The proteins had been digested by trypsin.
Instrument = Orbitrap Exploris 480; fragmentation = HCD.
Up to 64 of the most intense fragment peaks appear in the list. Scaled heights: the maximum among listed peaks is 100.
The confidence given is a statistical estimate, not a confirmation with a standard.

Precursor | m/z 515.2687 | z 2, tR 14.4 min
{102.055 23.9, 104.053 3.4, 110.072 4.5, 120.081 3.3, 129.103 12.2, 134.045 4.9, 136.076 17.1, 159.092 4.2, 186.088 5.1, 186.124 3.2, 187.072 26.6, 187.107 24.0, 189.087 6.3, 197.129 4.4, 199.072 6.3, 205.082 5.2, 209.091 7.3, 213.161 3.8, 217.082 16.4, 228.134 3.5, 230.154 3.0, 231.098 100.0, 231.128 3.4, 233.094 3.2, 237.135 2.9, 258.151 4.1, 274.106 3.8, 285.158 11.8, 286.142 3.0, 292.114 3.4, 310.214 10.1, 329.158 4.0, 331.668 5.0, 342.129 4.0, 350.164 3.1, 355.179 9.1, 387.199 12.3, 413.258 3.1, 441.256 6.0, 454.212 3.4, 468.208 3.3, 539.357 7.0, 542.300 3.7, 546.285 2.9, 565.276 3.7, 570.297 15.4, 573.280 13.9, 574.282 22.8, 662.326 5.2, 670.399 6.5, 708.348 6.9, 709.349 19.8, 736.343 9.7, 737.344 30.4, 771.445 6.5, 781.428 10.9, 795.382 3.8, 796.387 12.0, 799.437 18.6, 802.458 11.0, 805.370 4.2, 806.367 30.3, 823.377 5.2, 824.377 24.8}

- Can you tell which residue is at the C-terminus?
  Aspartate (D).

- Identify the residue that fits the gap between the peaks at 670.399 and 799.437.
  Subtraction gives 129.038, which matches the residue mass of glutamate (E) (129.043).

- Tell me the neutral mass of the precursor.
  1028.523 Da, calculated as (m/z − 1.00728) × 2.

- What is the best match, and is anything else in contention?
  * KTPVLMEPD	very strong, 99%

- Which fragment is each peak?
  y1 = 134.045, y2 = 231.098, b2 = 230.154, b5 = 539.357, b6 = 670.399, b7 = 799.437, y3-H2O = 342.129, b7-H2O = 781.428, a7 = 771.445, internal PVL = 310.214, internal PVLM = 441.256, internal PVLME = 570.297, E immonium = 102.055, M immonium = 104.053